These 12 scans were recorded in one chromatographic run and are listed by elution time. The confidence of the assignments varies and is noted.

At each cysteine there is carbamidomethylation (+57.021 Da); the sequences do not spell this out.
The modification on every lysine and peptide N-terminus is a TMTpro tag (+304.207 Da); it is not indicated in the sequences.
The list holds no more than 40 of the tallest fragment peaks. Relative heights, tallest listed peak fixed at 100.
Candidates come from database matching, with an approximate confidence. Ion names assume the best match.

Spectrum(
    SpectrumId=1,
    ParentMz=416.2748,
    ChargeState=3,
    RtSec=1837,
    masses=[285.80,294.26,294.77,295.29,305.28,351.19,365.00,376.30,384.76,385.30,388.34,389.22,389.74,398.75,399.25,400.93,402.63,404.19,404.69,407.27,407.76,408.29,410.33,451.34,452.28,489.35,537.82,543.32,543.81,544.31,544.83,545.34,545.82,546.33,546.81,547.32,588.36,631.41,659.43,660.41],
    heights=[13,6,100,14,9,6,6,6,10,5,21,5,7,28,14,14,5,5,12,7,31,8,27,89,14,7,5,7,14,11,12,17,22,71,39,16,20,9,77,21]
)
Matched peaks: none
Leading candidate: unidentified

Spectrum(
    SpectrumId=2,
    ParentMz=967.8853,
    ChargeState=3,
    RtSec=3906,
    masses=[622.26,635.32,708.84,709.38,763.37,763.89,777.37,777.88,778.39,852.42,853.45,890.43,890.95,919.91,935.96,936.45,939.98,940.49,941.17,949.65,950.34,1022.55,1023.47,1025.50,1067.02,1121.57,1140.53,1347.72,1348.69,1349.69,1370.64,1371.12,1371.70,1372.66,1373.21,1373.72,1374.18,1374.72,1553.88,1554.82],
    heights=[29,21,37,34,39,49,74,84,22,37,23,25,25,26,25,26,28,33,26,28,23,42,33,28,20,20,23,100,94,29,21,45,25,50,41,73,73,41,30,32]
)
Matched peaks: 622.26 y_3 +NGK; 852.42 y_5 +TE; 1022.55 y_7 +GL; 1121.57 y_8 +V; 1347.72 y_10 +PE; 635.32 b_6(2+); 708.84 b_7(2+) +F; 1553.88 b_8 +H; 777.88 b_8(2+); 890.95 b_10(2+) +PE; 940.49 b_11(2+) +V; 1140.53 b_15(2+); 935.96 y_15-NH3(2+) or y_15-H2O(2+); 853.45 y_5 M+1; 1023.47 y_7 M+1; 1348.69 y_10 M+1; 1554.82 b_8 M+1
Leading candidate: KLYGAQFHPEVGLTENGK at M+1 (prob. 90%)
Modified residues: only the fixed ones

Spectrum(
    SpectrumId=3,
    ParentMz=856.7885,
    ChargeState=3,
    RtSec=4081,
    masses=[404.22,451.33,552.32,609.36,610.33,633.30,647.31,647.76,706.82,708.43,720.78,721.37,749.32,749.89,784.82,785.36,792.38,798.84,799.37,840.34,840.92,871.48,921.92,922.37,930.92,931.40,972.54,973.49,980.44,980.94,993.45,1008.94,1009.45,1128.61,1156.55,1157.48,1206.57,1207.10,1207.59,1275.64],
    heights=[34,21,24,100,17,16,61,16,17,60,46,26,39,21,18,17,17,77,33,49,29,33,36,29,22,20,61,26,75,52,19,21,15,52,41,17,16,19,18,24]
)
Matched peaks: 451.33 y_1 +K; 552.32 y_2 +T; 609.36 y_3 +G; 708.43 y_4 +V; 871.48 y_5 +Y; 972.54 y_6 +T; 1128.61 y_8 +GV; 706.82 y_10(2+) +HF; 792.38 b_5; 993.45 b_7 +SN; 1156.55 b_8 +Y; 647.31 b_9(2+) +H; 720.78 b_10(2+) +F; 749.32 b_11(2+) +G; 798.84 b_12(2+) +V; 930.92 b_14(2+) +TY; 980.44 b_15(2+) +V; 1008.94 b_16(2+) +G; 840.34 b_13-H2O(2+); 921.92 b_14-H2O(2+); 1275.64 y_9 or b_9-H2O; 610.33 y_3 M+1; 973.49 y_6 M+1; 1157.48 b_8 M+1
Leading candidate: STIGESNYHFGVTYVGTK (prob. 99%)
Modified residues: only the fixed ones

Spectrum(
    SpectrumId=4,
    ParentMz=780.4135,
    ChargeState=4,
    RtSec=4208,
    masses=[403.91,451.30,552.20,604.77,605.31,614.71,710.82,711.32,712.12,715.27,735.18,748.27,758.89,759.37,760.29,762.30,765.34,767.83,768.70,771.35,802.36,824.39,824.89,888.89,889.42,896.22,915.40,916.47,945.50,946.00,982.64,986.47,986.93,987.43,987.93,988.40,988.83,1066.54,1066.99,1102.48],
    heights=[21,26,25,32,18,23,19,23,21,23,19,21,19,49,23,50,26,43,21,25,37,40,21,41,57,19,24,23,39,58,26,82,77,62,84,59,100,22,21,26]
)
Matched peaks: 451.30 y_1 +K; 767.83 y_10(2+); 824.39 y_11(2+) +L; 946.00 y_13(2+) +LE; 1066.54 y_15(2+) +NQ; 1102.48 y_16(2+) +A; 552.20 b_2 +SC; 715.27 b_3 +Y; 802.36 b_4 +S; 915.40 b_5 +L; 986.47 b_6 +A; 758.89 y_10-H2O(2+); 711.32 y_15(3+) or y_9(2+); 888.89 y_12(2+) or b_13-H2O(2+)
Leading candidate: SCYSLANQLELNPDFSRPNRK at M+1 (prob. 98%)
Modified residues: only the fixed ones

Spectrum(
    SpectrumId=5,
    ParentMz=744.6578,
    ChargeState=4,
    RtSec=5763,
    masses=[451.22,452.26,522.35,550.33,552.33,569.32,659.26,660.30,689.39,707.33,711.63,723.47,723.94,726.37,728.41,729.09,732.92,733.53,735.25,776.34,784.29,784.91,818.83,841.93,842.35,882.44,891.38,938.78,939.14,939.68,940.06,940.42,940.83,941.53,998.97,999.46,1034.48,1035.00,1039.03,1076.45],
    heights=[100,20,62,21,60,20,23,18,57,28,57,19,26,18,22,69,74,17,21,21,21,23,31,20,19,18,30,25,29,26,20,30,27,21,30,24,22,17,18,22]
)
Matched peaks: 451.22 y_1 +K; 522.35 y_2 +A; 659.26 y_3 +H; 569.32 b_5(2+); 707.33 b_7(2+) +FE; 998.97 b_12(2+); 842.35 b_17(3+); 1034.48 y_15(2+) or b_13(2+); 452.26 y_1 M+1
Leading candidate: KVATEFESFSFDATFHAK at M+1 (prob. 90%)
Modified residues: only the fixed ones

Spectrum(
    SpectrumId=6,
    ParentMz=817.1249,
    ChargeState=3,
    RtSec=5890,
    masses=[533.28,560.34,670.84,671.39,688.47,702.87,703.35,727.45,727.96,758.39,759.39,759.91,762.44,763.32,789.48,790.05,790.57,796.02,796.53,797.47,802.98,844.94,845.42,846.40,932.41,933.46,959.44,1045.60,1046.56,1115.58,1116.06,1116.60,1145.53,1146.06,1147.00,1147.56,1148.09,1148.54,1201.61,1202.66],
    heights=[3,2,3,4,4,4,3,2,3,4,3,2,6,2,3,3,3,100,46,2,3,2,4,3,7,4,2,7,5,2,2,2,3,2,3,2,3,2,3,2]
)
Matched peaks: none
Leading candidate: no peptide assigned

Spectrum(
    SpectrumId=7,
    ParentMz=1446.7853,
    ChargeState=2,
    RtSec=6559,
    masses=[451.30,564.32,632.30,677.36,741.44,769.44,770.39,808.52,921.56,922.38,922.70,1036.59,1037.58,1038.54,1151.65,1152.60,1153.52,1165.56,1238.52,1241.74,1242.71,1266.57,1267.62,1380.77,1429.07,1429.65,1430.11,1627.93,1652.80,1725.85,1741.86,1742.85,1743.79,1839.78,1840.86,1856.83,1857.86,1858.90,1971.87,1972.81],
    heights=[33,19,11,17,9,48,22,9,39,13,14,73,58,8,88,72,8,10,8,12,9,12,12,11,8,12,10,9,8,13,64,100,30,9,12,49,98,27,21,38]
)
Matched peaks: 451.30 y_1 +K; 564.32 y_2 +I; 677.36 y_3 +L; 808.52 y_4 +M; 921.56 y_5 +I; 1036.59 y_6 +D; 1151.65 y_7 +N[+0.9840]; 1266.57 y_8 +D; 1238.52 y_19(2+); 632.30 b_3 +IIT; 769.44 b_4 +H; 1241.74 b_8; 1741.86 b_13; 1856.83 b_14 +N[+0.9840]; 1971.87 b_15 +D; 1165.56 b_18(2+) +IML; 1839.78 b_14-NH3; 741.44 a_4; 770.39 b_4 M+1; 922.38 y_5 M+1; 1037.58 y_6 M+1; 1152.60 y_7 M+1; 1242.71 b_8 M+1
Leading candidate: IITHPNFNGNTLDN[+0.9840]DIMLIK (prob. 98%)
Modified residues: deamidation on N14

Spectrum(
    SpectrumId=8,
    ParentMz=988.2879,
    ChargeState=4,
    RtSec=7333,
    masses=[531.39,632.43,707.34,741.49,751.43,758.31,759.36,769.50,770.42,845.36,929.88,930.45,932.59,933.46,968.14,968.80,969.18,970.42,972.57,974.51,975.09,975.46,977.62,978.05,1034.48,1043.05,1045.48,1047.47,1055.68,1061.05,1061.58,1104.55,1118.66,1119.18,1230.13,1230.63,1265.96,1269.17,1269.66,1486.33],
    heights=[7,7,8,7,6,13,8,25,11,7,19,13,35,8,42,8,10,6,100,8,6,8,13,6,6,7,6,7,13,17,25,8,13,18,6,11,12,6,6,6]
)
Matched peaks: 758.31 y_7; 845.36 y_8 +S; 932.59 y_9 +S; 1045.48 y_10 +L; 1269.66 y_20(2+); 1061.58 y_26(3+); 531.39 b_2 +II; 632.43 b_3 +T; 769.50 b_4 +H; 707.34 b_10(2+); 1230.63 b_28(3+); 751.43 b_4-H2O; 759.36 y_7 M+1; 770.42 b_4 M+1; 933.46 y_9 M+1
Leading candidate: IITHPNFNGNTLDNDIM[+31.9898]LIKLSSPATLNSR (prob. 30%); else something unlisted (prob. 70%)

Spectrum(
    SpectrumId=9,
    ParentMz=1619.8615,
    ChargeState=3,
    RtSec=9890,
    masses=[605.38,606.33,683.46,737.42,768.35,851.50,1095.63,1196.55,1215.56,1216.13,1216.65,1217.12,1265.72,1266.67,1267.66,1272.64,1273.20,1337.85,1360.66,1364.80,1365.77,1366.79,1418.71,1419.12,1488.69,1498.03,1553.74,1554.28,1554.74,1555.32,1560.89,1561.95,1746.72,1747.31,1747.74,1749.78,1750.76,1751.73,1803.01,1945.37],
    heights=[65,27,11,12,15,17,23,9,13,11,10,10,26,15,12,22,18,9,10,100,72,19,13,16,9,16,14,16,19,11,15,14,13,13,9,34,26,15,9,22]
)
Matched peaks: 605.38 y_3 +PGK; 768.35 y_4 +Y; 1196.55 y_8; 1488.69 y_10 +EY; 1749.78 y_12 +TC; 1746.72 y_28(2+); 737.42 b_1 +K; 851.50 b_2 +N; 1095.63 b_4 +PF; 1265.72 b_6 +GL; 1364.80 b_7 +V; 1560.89 b_9 +PV; 1803.01 b_11 +LE; 1215.56 b_17(2+); 1272.64 b_18(2+) +I; 1418.71 b_20(2+) +YE; 1554.28 b_23(2+) +SAI; 606.33 y_3 M+1; 1266.67 b_6 M+1; 1365.77 b_7 M+1; 1561.95 b_9 M+1; 1750.76 y_12 M+1
Leading candidate: KNPFGLVPVLENSQGQLIYESAITCEYLDEAYPGK at M+2 (prob. 35%); else KN[+0.9840]PFGLVPVLENSQGQLIYESAITCEYLDEAYPGK at M+1 (prob. 25%); else KNPFGLVPVLEN[+0.9840]SQGQLIYESAITCEYLDEAYPGK at M+1 (prob. 20%); else KNPFGLVPVLENSQ[+0.9840]GQLIYESAITCEYLDEAYPGK at M+1 (prob. 5%); else something unlisted (prob. 15%)

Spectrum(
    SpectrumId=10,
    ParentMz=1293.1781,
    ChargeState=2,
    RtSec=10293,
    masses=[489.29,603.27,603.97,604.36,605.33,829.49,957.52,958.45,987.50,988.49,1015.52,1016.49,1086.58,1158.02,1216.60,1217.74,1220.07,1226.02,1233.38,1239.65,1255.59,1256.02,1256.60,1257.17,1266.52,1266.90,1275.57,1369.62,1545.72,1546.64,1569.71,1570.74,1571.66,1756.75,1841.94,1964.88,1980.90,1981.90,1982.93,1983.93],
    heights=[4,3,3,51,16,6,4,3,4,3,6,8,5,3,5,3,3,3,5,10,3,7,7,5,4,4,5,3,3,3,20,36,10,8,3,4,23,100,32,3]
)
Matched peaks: 957.52 y_10; 1086.58 y_11 +E; 1569.71 y_15; 1980.90 y_18 +PQW; 604.36 b_3 +ALD; 829.49 b_5 +PQ; 1015.52 b_6 +W; 1369.62 b_9 +PWA; 987.50 a_6; 605.33 b_3 M+1
Leading candidate: ALDPQWPWAEEAAAALANLSR at M+1 (prob. 85%); else something unlisted (prob. 15%)
Modified residues: only the fixed ones

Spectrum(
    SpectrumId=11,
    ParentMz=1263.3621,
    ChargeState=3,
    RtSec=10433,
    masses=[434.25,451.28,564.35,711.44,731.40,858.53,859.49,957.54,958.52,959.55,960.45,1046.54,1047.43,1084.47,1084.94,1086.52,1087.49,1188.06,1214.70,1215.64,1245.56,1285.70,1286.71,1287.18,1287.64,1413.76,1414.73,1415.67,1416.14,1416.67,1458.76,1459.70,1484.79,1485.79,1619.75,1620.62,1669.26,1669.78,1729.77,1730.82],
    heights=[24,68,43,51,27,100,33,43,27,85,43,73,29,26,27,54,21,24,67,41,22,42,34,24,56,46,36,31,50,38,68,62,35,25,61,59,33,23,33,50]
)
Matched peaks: 451.28 y_1 +K; 564.35 y_2 +L; 711.44 y_3 +F; 858.53 y_4 +F; 957.54 y_5 +V; 1086.52 y_6 +E; 1214.70 y_7 +Q; 1285.70 y_8 +A; 1413.76 y_9 +Q; 1484.79 y_10 +A; 434.25 b_1 +E; 731.40 b_4 +PTV; 959.55 b_6 +DI; 1046.54 b_7 +S; 1458.76 b_11; 1729.77 b_14 +GTL; 1188.06 b_20(2+); 1287.64 b_22(2+) +QA; 1416.14 b_24(2+) +QE; 1669.26 b_28(2+); 859.49 y_4 M+1; 958.52 y_5 M+1; 960.45 b_6 M+1; 1047.43 b_7 M+1; 1087.49 y_6 M+1; 1215.64 y_7 M+1; 1286.71 y_8 M+1; 1459.70 b_11 M+1; 1485.79 y_10 M+1
Leading candidate: EPTVDISPDTVGTLSLIM[+15.9949]LAQAQEVFFLK at M+1 (prob. 98%)
Modified residues: oxidation on M18

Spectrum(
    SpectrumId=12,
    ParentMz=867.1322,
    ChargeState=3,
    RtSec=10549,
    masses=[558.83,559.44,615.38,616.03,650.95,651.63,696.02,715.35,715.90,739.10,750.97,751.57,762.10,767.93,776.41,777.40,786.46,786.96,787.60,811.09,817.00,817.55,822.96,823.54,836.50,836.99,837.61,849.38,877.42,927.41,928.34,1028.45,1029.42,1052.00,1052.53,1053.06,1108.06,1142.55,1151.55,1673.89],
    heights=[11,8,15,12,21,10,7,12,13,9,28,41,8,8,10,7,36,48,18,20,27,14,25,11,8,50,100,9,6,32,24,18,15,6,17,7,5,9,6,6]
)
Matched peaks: 927.41 y_8; 1028.45 y_9 +T; 558.83 b_9(2+); 615.38 b_10(2+) +L; 650.95 b_11(2+) +A; 715.90 b_12(2+) +E; 750.97 b_13(2+) +A; 786.96 b_14(2+) +A; 836.99 b_15(2+) +T; 1052.53 b_19(2+); 928.34 y_8 M+1; 1029.42 y_9 M+1
Leading candidate: TISALAIAALAEAATPYGIESFD (prob. 60%); else something unlisted (prob. 40%)

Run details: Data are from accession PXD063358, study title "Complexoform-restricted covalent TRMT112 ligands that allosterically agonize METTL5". The sample derives from Homo sapiens. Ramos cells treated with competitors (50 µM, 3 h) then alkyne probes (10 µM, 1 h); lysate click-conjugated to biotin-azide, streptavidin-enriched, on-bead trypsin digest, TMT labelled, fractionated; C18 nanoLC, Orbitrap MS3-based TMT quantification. Sample conditions: strain: Ramos; material: cells; extract: streptavidin enrichment of probe-labelled proteins (protein-directed ABPP); method: TMT multiplex, MS3, Orbitrap; multiplexed conditions: DMSO or competitors FWG-1A, FWG-1B, FWG-2A, FWG-2B (50 µM, 3 h) followed by alkyne probes FWG-3A, FWG-3B, FWG-4A, FWG-4B (10 µM, 1 h); fraction: 09. Proteins were cut into peptides with trypsin. The peptide ions were fragmented by CID. MS2 resolution: low (0.5 m/z tolerance).